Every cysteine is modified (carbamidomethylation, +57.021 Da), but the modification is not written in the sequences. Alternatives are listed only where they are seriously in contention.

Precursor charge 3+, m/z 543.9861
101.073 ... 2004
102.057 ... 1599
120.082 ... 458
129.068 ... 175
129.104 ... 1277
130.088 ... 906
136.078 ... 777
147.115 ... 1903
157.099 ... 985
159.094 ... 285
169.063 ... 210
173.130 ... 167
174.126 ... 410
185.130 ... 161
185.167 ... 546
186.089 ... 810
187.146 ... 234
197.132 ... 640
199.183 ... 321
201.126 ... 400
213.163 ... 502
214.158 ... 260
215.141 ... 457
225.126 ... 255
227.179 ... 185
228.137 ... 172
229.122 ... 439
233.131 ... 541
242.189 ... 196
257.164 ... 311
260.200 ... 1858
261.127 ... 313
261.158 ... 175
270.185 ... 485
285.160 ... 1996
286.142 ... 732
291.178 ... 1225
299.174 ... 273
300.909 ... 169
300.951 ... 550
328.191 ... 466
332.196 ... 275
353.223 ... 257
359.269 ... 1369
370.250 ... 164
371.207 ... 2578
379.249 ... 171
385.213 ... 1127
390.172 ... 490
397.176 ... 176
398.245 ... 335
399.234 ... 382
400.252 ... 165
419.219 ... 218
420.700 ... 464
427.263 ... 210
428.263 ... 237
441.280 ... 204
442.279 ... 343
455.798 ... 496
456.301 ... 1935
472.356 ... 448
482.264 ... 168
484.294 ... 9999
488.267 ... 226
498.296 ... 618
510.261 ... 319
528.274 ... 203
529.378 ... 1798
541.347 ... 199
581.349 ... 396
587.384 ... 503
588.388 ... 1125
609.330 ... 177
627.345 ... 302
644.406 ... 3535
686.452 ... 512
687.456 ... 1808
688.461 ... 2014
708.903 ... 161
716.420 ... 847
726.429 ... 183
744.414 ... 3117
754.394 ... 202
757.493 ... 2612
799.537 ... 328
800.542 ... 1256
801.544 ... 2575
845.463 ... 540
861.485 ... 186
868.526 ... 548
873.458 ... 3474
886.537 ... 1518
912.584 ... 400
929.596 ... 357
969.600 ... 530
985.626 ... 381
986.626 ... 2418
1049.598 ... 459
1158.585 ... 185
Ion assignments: 102.057 -> E immonium, 120.082 -> b2-NH3++, 129.104 -> y1-H2O+, 130.088 -> y1-NH3+, 136.078 -> Y immonium, 147.115 -> y1+, 185.167 -> internal IV-CO, 201.126 -> internal DL-CO, 213.163 -> internal IV, 229.122 -> internal DL, 233.131 -> internal PY-CO, 242.189 -> y2-H2O+, 260.200 -> y2+, 261.127 -> internal PY, 270.185 -> internal GIV, 286.142 -> internal IDG, 291.178 -> b5++, 328.191 -> internal VDL, 359.269 -> y3+, 371.207 -> b3+, 379.249 -> y7++, 385.213 -> internal DGIV, 390.172 -> internal PYE, 456.301 -> a4+, 472.356 -> y4+, 484.294 -> b4+, 529.378 -> y5+, 581.349 -> b5+, 644.406 -> y6+, 716.420 -> a6+, 744.414 -> b6+, 757.493 -> y7+, 845.463 -> a7+, 868.526 -> y8-H2O+, 873.458 -> b7+, 886.537 -> y8+, 1049.598 -> y9+, 1158.585 -> b10+
Rank 1: RVDLPYEIDGIVIK
Probability: 0.99
Elemental formula: C75H124N18O22 | Calculated monoisotopic mass: 1628.9138 Da | Precursor mass error: +13.9 ppm | Matched intensity: 62% | Bond coverage: 11 of 13 | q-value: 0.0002 | Precursor neutral mass: 1628.936 Da | Order not shown by the fragments: R1-D3

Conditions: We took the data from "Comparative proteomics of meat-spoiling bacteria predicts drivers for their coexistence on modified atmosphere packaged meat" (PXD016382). Recorded for this sample: material: bacterial cells; medium: meat simulation medium; time: exponential growth phase. Peptides were produced with trypsin as the protease. Precursors were fragmented using HCD; instrument: Q Exactive HF-X.